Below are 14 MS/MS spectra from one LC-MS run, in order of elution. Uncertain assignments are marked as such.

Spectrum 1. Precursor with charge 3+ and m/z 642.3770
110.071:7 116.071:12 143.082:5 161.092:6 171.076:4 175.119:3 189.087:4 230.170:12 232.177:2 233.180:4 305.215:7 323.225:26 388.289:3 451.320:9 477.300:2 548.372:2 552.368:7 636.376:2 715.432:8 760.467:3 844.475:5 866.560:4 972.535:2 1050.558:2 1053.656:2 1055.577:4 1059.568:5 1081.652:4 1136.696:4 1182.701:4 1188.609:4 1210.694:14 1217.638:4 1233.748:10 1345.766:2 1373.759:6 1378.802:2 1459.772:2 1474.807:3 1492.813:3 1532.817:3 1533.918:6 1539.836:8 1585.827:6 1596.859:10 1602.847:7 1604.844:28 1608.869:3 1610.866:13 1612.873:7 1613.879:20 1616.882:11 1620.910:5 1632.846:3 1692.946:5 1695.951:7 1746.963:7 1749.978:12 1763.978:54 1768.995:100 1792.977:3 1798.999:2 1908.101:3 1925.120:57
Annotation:
451.320 y1+ +K[+304.2071]
552.368 y2+ +T
715.432 y3+ +Y
844.475 y4+ +E
972.535 y5+ +Q
1059.568 y6+ +S
1188.609 y7+ +E
866.560 b2+ +[+304.2071]-K[+304.2071]E
477.300 b3++ +S
1081.652 b4+ +Q
1210.694 b5+ +E
1373.759 b6+ +Y
1474.807 b7+ +T
1053.656 a4+
1182.701 a5+
1345.766 a6+
636.376 parent-H2O+++
1925.120 parent+
305.215 intact tag
Assignment: [+304.2071]-K[+304.2071]ESQEYTK[+304.2071], good
Modified residues: a TMTpro tag on the N-terminus, a TMTpro tag on K1 and a TMTpro tag on K8; Calculated mass: 1924.1087 Da; Error: +0.2 ppm; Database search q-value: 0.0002; Protein: Phosphorylated adapter RNA export protein (Phax, Q63068); Organism: Rattus norvegicus

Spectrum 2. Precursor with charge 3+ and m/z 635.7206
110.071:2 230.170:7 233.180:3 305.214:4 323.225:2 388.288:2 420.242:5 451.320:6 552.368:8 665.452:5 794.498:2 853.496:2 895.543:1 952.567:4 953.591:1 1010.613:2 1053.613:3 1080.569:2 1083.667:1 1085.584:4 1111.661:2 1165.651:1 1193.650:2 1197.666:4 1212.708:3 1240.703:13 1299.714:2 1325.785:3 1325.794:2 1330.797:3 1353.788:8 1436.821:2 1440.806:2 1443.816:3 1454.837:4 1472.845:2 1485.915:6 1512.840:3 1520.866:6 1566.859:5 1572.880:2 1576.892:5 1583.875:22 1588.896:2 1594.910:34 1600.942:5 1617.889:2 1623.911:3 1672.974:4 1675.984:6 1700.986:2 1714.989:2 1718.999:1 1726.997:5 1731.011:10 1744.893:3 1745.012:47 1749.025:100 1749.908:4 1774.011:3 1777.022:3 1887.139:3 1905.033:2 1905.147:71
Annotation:
451.320 y1+ +K[+304.2071]
552.368 y2+ +T
665.452 y3+ +I
794.498 y4+ +E
895.543 y5+ +T
952.567 y6+ +G
1053.613 y7+ +T
1485.915 y8+ +K[+304.2071]
420.242 b1+ +[+304.2071]-D
953.591 b3+ +K[+304.2071]T
1010.613 b4+ +G
1111.661 b5+ +T
1240.703 b6+ +E
1353.788 b7+ +I
1454.837 b8+ +T
1436.821 b8-H2O+
1083.667 a5+
1212.708 a6+
1325.794 a7+
1905.147 parent+
305.214 intact tag
Assignment: [+304.2071]-DK[+304.2071]TGTEITK[+304.2071], firm
Modified residues: a TMTpro tag on the N-terminus, a TMTpro tag on K2 and a TMTpro tag on K9; Calculated mass: 1904.1400 Da; Error: -0.0 ppm; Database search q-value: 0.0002; Protein: Phosphoinositide phospholipase C (Plcl2, F1M324); Organism: Rattus norvegicus

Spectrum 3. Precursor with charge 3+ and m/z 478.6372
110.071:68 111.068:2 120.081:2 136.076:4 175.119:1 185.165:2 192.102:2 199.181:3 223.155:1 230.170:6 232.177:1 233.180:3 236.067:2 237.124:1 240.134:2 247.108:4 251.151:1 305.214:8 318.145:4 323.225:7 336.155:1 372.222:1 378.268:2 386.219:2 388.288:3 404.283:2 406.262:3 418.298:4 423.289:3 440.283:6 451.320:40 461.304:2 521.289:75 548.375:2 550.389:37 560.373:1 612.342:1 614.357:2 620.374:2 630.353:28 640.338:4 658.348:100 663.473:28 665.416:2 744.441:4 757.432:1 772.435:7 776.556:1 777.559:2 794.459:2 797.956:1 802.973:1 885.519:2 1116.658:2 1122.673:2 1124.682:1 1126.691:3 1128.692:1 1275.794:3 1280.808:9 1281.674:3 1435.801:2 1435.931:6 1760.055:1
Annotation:
451.320 y1+ +K[+304.2071]
550.389 y2+ +V
663.473 y3+ +I
776.556 y4+ +I
406.262 b1+ +[+304.2071]-T
521.289 b2+ +D
658.348 b3+ +H
386.219 b4++ +I
640.338 b3-H2O+
378.268 a1+
630.353 a3+
223.155 int HI-CO
251.151 int HI
110.071 Imm-H
305.214 intact tag
Assignment: [+304.2071]-TDHIIVK[+304.2071], firm
Modified residues: a TMTpro tag on the N-terminus and a TMTpro tag on K7; Calculated mass: 1432.8899 Da; Error: -0.1 ppm; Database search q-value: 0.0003; Protein: Microfibrillar-associated protein 3-like (Mfap3l, Q6AYP2); Organism: Rattus norvegicus

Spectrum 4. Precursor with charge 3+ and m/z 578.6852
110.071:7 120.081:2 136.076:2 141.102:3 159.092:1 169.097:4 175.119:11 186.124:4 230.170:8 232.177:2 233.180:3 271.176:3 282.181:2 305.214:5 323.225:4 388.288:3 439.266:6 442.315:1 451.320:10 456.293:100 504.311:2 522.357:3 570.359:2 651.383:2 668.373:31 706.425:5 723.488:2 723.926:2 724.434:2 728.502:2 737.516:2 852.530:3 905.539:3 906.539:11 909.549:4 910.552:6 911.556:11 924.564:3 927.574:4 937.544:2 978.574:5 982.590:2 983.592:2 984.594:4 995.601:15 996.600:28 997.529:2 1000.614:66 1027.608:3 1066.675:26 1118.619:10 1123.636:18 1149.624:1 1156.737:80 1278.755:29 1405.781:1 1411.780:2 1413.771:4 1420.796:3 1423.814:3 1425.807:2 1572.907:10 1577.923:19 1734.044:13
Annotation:
175.119 y1+ +R
456.293 y4+ +PAI
668.373 y6+ +PD
997.529 y9+ +TLD
737.516 b1+ +[+304.2071]-K[+304.2071]
1066.675 b4+ +TLD
1278.755 b6+ +PD
723.926 b8++ +PA
271.176 y2-NH3+
439.266 y4-NH3+
1734.044 parent+
282.181 int PAI
305.214 intact tag
724.434 b8++ M+1
Assignment: [+304.2071]-K[+304.2071]TLDPDPAIR, firm
Modified residues: a TMTpro tag on the N-terminus and a TMTpro tag on K1; Calculated mass: 1733.0333 Da; Error: +0.3 ppm; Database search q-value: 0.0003; Protein: Exportin-2 (Cse1l, A0ABK0L107); Organism: Rattus norvegicus

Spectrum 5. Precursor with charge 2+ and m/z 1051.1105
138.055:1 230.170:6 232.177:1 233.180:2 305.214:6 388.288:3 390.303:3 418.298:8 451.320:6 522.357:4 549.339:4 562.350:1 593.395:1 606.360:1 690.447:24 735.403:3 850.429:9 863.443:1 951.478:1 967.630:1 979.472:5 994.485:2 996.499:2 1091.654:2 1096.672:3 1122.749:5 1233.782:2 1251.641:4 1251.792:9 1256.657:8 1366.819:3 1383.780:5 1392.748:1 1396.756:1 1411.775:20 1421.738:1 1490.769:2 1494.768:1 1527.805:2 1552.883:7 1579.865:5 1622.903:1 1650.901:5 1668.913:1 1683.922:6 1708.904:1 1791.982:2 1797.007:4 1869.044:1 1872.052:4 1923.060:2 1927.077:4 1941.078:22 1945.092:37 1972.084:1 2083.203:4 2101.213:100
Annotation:
451.320 y1+ +K[+304.2071]
522.357 y2+ +A
593.395 y3+ +A
690.447 y4+ +P
1122.749 y5+ +K[+304.2071]
1251.792 y6+ +E
1366.819 y7+ +D
1552.883 y9+ +GE
1683.922 y10+ +M
418.298 b1+ +[+304.2071]-L
549.339 b2+ +M
606.360 b3+ +G
735.403 b4+ +E
850.429 b5+ +D
979.472 b6+ +E
1411.775 b7+ +K[+304.2071]
1579.865 b9+ +PA
1650.901 b10+ +A
1233.782 y6-H2O+
390.303 a1+
951.478 a6+
1383.780 a7+
1622.903 a10+
2101.213 parent+
305.214 intact tag
Assignment: [+304.2071]-LMGEDEK[+304.2071]PAAK[+304.2071], firm
Modified residues: a TMTpro tag on the N-terminus, a TMTpro tag on K7 and a TMTpro tag on K11; Calculated mass: 2100.2071 Da; Error: -0.3 ppm; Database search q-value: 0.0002; Protein: Prefoldin subunit 2 (Pfdn2, B0BN18); Organism: Rattus norvegicus

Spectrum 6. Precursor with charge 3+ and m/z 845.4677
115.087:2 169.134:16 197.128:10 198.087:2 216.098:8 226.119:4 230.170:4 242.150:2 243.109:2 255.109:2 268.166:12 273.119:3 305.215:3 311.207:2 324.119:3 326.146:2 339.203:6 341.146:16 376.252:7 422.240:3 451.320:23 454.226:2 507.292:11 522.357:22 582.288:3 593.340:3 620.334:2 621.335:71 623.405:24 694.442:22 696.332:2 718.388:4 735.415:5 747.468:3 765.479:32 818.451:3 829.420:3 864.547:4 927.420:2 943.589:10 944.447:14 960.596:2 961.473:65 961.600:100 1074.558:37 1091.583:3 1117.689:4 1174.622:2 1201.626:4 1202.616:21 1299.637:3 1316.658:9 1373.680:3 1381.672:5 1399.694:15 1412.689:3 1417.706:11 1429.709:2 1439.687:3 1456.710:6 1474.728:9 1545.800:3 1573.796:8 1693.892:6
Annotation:
451.320 y1+ +K[+304.2071]
522.357 y2+ +A
623.405 y3+ +T
694.442 y4+ +A
765.479 y5+ +A
864.547 y6+ +V
961.600 y7+ +P
1117.689 y9+ +GV
376.252 b1+ +[+304.2071]-A
507.292 b2+ +M
621.335 b3+ +N
718.388 b4+ +P
961.473 b6+ +QD
1074.558 b7+ +L
1202.616 b8+ +Q
1316.658 b9+ +N
1417.706 b10+ +T
1474.728 b11+ +G
1573.796 b12+ +V
747.468 y5-H2O+
943.589 y7-H2O+
829.420 b5-NH3+
944.447 b6-NH3+
1299.637 b9-NH3+
1399.694 b10-H2O+
1456.710 b11-H2O+
593.340 a3+
1174.622 a8+
1545.800 a12+
169.134 int VP-CO
197.128 int VP
198.087 int NT-H2O
216.098 int NT
226.119 int PQ
242.150 int LQ
243.109 int QN
255.109 int NTG-H2O
268.166 int PVA
273.119 int NTG
339.203 int PVAA
341.146 int PQD
454.226 int PQDL
582.288 int PQDLQ
696.332 int PQDLQN
305.215 intact tag
Assignment: [+304.2071]-AMNPQDLQNTGVPVAATAK[+304.2071], firm
Modified residues: a TMTpro tag on the N-terminus and a TMTpro tag on K19; Calculated mass: 2533.3820 Da; Error: -0.3 ppm; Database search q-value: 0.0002

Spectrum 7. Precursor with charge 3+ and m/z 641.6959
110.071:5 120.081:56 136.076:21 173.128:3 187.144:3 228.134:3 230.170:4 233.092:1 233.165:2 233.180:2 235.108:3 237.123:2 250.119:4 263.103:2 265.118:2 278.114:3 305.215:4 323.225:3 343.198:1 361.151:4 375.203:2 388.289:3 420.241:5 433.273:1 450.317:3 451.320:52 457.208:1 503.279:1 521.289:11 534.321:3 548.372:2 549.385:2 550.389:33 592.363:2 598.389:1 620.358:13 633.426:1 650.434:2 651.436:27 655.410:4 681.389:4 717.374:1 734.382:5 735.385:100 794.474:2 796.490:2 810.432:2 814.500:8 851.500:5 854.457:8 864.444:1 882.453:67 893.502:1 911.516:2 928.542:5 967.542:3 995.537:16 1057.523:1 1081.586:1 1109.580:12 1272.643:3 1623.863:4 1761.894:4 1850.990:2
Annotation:
451.320 y1+ +K[+304.2071]
550.389 y2+ +V
651.436 y3+ +T
814.500 y4+ +Y
928.542 y5+ +N
420.241 b1+ +[+304.2071]-D
521.289 b2+ +T
620.358 b3+ +V
735.385 b4+ +D
882.453 b5+ +F
995.537 b6+ +L
1109.580 b7+ +N
1272.643 b8+ +Y
633.426 y3-H2O+
796.490 y4-H2O+
911.516 y5-NH3+
503.279 b2-H2O+
717.374 b4-H2O+
864.444 b5-H2O+
592.363 a3+
854.457 a5+
967.542 a6+
1081.586 a7+
228.134 int LN
235.108 int DF-CO
237.123 int YT-CO
250.119 int NY-CO
263.103 int DF
265.118 int YT
278.114 int NY
375.203 int FLN
120.081 Imm-F
136.076 Imm-Y
305.215 intact tag
Assignment: [+304.2071]-DTVDFLNYTVK[+304.2071], firm
Modified residues: a TMTpro tag on the N-terminus and a TMTpro tag on K11; Calculated mass: 1922.0646 Da; Error: +0.6 ppm; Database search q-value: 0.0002

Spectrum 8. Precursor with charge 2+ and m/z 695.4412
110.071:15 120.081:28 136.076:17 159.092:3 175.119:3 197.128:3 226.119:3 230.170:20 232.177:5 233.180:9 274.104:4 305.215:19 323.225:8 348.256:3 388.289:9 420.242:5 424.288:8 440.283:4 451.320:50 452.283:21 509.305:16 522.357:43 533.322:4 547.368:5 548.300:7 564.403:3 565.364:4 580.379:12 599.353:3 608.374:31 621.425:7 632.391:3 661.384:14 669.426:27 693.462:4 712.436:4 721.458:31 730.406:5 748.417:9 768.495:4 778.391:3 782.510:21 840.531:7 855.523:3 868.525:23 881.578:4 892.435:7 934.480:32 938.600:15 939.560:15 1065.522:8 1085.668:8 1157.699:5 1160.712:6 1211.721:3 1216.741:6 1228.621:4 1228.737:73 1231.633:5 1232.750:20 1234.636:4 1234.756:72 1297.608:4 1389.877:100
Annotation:
451.320 y1+ +K[+304.2071]
522.357 y2+ +A
669.426 y3+ +F
782.510 y4+ +L
881.578 y5+ +V
938.600 y6+ +G
452.283 b1+ +[+304.2071]-F
509.305 b2+ +G
608.374 b3+ +V
721.458 b4+ +L
868.525 b5+ +F
939.560 b6+ +A
424.288 a1+
580.379 a3+
693.462 a4+
840.531 a5+
1389.877 parent+
120.081 Imm-F
305.215 intact tag
Assignment: [+304.2071]-FGVLFAK[+304.2071], firm
Modified residues: a TMTpro tag on the N-terminus and a TMTpro tag on K7; Calculated mass: 1388.8677 Da; Error: +0.1 ppm; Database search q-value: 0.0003

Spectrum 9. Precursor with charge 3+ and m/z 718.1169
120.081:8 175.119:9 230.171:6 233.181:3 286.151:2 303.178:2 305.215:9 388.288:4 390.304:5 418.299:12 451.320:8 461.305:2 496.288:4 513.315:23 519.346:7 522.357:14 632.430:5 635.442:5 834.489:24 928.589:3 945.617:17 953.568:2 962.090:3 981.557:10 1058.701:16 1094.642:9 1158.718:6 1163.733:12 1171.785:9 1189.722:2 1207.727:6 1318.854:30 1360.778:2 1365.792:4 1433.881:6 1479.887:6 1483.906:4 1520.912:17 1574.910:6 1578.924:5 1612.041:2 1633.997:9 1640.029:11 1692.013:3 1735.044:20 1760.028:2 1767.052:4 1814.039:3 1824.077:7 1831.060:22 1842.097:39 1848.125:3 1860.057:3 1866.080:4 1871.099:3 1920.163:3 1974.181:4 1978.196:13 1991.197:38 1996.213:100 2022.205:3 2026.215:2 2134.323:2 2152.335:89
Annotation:
175.119 y1+ +R
303.178 y2+ +Q
513.315 y4+ +PI
945.617 y5+ +K[+304.2071]
1058.701 y6+ +I
1171.785 y7+ +L
1318.854 y8+ +F
1433.881 y9+ +D
1520.912 y10+ +S
1633.997 y11+ +L
1735.044 y12+ +T
418.299 b1+ +[+304.2071]-L
519.346 b2+ +T
632.430 b3+ +L
834.489 b5+ +SD
981.557 b6+ +F
1094.642 b7+ +L
1207.727 b8+ +I
1640.029 b9+ +K[+304.2071]
286.151 y2-NH3+
496.288 y4-NH3+
928.589 y5-NH3+
1189.722 b8-H2O+
390.304 a1+
953.568 a6+
1612.041 a9+
2152.335 parent+
120.081 Imm-F
305.215 intact tag
Assignment: [+304.2071]-LTLSDFLIK[+304.2071]PIQR, firm
Modified residues: a TMTpro tag on the N-terminus and a TMTpro tag on K9; Calculated mass: 2151.3277 Da; Error: +0.6 ppm; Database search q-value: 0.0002; Protein: Kalirin (Kalrn, P97924); Organism: Rattus norvegicus

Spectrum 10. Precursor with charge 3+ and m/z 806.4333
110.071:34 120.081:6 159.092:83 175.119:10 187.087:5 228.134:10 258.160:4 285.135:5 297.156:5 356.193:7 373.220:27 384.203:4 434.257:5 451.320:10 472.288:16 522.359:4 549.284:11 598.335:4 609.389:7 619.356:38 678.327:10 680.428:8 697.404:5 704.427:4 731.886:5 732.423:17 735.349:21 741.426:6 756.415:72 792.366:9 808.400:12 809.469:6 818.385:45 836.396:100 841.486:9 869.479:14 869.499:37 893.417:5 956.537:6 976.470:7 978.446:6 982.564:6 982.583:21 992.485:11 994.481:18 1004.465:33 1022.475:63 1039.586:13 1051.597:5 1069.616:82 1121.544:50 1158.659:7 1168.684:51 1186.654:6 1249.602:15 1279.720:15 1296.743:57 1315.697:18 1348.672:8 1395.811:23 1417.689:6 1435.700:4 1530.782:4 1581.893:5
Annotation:
175.119 y1+ +R
373.220 y3+ +PT
472.288 y4+ +V
619.356 y5+ +F
756.415 y6+ +H
869.499 y7+ +L
982.583 y8+ +L
1069.616 y9+ +S
1168.684 y10+ +V
1296.743 y11+ +Q
1395.811 y12+ +V
1581.893 y13+ +W
434.257 b1+ +[+304.2071]-E
549.284 b2+ +D
678.327 b3+ +E
735.349 b4+ +G
836.396 b5+ +T
1022.475 b6+ +W
1121.544 b7+ +V
1249.602 b8+ +Q
1348.672 b9+ +V
1435.700 b10+ +S
356.193 y3-NH3+
228.134 y4-NH3++
1051.597 y9-H2O+
1279.720 y11-NH3+
818.385 b5-H2O+
1004.465 b6-H2O+
1417.689 b10-H2O+
1530.782 b11-H2O+
808.400 a5+
994.481 a6+
285.135 int HF
384.203 int HFV
110.071 Imm-H
120.081 Imm-F
159.092 Imm-W
Assignment: [+304.2071]-EDEGTWVQVSLLHFVPTR, firm
Modified residues: a TMTpro tag on the N-terminus; Calculated mass: 2416.2711 Da; Error: +2.9 ppm; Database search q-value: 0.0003; Protein: Myelin-associated glycoprotein (Mag, P07722); Organism: Rattus norvegicus

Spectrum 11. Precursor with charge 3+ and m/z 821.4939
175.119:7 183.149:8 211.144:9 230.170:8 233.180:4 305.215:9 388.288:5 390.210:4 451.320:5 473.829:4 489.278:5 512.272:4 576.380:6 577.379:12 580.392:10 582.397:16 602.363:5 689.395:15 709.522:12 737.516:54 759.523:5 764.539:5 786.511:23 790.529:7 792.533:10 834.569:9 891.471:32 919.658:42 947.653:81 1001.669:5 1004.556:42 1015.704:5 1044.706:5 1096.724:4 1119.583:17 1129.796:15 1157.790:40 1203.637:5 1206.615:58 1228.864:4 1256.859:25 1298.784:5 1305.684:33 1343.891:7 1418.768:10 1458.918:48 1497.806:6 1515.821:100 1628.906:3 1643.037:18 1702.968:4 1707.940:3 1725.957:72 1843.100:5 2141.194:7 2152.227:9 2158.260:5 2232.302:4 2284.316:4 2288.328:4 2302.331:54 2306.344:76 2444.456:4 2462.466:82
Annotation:
175.119 y1+ +R
390.210 y3+ +QS
489.278 y4+ +V
602.363 y5+ +L
689.395 y6+ +S
891.471 y8+ +AM
1004.556 y9+ +L
1119.583 y10+ +D
1206.615 y11+ +S
1305.684 y12+ +V
1418.768 y13+ +L
1515.821 y14+ +P
1628.906 y15+ +I
1725.957 y16+ +P
737.516 b1+ +[+304.2071]-K[+304.2071]
834.569 b2+ +P
947.653 b3+ +I
1044.706 b4+ +P
1157.790 b5+ +L
1256.859 b6+ +V
1343.891 b7+ +S
1458.918 b8+ +D
786.511 b9++ +L
1643.037 b10+ +A
1497.806 y14-H2O+
1707.940 y16-H2O+
1843.100 b12-H2O+
709.522 a1+
919.658 a3+
1129.796 a5+
1228.864 a6+
2462.466 parent+
183.149 int PI-CO
211.144 int PI
512.272 int PLVSD
305.215 intact tag
Assignment: [+304.2071]-K[+304.2071]PIPLVSDLAMSLVQSR, fair; else [+304.2071]-K[+304.2071]PLPLVSDLAMSLVQSR, speculative
Mass alone cannot separate the I and L versions.

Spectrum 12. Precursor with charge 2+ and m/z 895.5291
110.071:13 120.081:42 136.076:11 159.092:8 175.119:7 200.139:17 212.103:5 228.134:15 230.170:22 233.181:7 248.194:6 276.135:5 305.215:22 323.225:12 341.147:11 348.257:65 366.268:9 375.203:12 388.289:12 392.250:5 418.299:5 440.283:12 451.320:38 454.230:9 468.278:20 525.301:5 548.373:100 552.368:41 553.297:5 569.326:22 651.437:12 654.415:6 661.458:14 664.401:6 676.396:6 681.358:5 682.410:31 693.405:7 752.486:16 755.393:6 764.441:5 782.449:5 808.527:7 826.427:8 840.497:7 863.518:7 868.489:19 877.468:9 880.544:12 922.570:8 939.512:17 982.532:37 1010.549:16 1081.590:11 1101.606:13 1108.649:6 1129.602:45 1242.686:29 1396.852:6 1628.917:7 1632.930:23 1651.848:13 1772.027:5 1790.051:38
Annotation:
451.320 y1+ +K[+304.2071]
548.373 y2+ +P
661.458 y3+ +L
808.527 y4+ +F
922.570 y5+ +N
1108.649 y6+ +W
468.278 b1+ +[+304.2071]-Y
569.326 b2+ +T
682.410 b3+ +L
868.489 b4+ +W
982.532 b5+ +N
1129.602 b6+ +F
1242.686 b7+ +L
664.401 b3-H2O+
440.283 a1+
654.415 a3+
840.497 a4+
1101.606 a6+
1790.051 parent+
375.203 int NFL
120.081 Imm-F
136.076 Imm-Y
159.092 Imm-W
305.215 intact tag
Assignment: [+304.2071]-YTLWNFLPK[+304.2071], firm
Modified residues: a TMTpro tag on the N-terminus and a TMTpro tag on K9; Calculated mass: 1789.0424 Da; Error: +0.7 ppm; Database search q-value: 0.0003; Protein: Phospholipid-transporting ATPase (Atp11c, D3ZFC5); Organism: Rattus norvegicus

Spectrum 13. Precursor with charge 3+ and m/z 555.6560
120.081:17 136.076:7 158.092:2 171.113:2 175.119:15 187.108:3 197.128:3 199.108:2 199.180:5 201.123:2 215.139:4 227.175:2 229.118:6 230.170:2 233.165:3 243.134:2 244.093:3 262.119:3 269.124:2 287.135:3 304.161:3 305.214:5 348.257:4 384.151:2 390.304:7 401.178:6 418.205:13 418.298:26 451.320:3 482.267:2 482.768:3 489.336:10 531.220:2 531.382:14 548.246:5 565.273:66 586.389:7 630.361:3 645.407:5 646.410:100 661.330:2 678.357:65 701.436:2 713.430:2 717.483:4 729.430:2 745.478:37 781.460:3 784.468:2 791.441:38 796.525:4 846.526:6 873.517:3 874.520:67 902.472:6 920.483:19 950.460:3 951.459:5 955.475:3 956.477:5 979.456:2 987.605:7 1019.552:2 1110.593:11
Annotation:
175.119 y1+ +R
304.161 y2+ +E
418.205 y3+ +N
565.273 y4+ +F
678.357 y5+ +I
791.441 y6+ +I
920.483 y7+ +E
1019.552 y8+ +V
418.298 b1+ +[+304.2071]-I
531.382 b2+ +L
646.410 b3+ +D
745.478 b4+ +V
874.520 b5+ +E
987.605 b6+ +I
158.092 y1-NH3+
287.135 y2-NH3+
401.178 y3-NH3+
548.246 y4-NH3+
661.330 y5-NH3+
902.472 y7-H2O+
390.304 a1+
717.483 a4+
846.526 a5+
199.180 int II-CO
201.123 int LD-CO
215.139 int EI-CO
227.175 int II
229.118 int LD
243.134 int EI
244.093 int NE
262.119 int FN
120.081 Imm-F
305.214 intact tag
Assignment: [+304.2071]-ILDVEIIFNER, firm
Modified residues: a TMTpro tag on the N-terminus; Calculated mass: 1663.9470 Da; Error: -0.5 ppm; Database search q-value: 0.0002

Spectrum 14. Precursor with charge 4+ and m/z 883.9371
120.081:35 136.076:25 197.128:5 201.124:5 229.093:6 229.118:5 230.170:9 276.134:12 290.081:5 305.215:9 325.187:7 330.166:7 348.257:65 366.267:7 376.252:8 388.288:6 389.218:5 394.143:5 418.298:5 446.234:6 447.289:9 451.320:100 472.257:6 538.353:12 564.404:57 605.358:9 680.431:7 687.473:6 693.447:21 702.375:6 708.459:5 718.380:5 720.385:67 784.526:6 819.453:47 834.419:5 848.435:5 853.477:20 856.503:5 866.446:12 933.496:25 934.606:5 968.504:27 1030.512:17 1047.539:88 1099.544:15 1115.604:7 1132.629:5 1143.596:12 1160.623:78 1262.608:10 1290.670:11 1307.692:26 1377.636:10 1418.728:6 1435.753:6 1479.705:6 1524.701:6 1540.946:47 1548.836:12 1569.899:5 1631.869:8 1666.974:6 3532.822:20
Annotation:
451.320 y1+ +K[+304.2071]
564.404 y2+ +L
693.447 y3+ +E
853.477 y4+ +C[+57.0215]
968.504 y5+ +D
1099.544 y6+ +M
1262.608 y7+ +Y
1377.636 y8+ +D
1524.701 y9+ +F
376.252 b1+ +[+304.2071]-A
447.289 b2+ +A
605.358 b4+ +GT
720.385 b5+ +D
819.453 b6+ +V
933.496 b7+ +N
1047.539 b8+ +N
1160.623 b9+ +I
1307.692 b10+ +F
1435.753 b11+ +Q
1548.836 b12+ +L
702.375 b5-H2O+
1030.512 b8-NH3+
1143.596 b9-NH3+
1290.670 b10-NH3+
1418.728 b11-NH3+
1631.869 b13-H2O+
348.257 a1+
1132.629 a9+
201.124 int TV
229.093 int NN
229.118 int VE
276.134 int FQ
290.081 int C[+57.0215]E
330.166 int TVE
389.218 int IFQ
394.143 int MFD
120.081 Imm-F
136.076 Imm-Y
305.215 intact tag
Assignment: [+304.2071]-AAGTDVNNIFQLTVEMFDYMDC[+57.0215]ELK[+304.2071], firm
Modified residues: a TMTpro tag on the N-terminus, carbamidomethylation on C22 and a TMTpro tag on K25; Calculated mass: 3531.7221 Da; Error: -0.8 ppm; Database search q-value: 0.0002

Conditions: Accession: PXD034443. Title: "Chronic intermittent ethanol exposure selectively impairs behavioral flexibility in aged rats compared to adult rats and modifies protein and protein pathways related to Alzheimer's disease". The origin of the sample is Rattus norvegicus. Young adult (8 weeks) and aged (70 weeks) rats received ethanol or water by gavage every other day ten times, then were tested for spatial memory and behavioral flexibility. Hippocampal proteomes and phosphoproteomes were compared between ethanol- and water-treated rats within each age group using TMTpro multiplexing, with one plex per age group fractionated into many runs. Experimental condition: material: hippocampus; time: young adult (8 weeks old at start); tmt mix: ethanol gavage and water gavage rats; fraction: 5. Proteolysis was carried out with trypsin. Spectra were acquired on Q Exactive HF.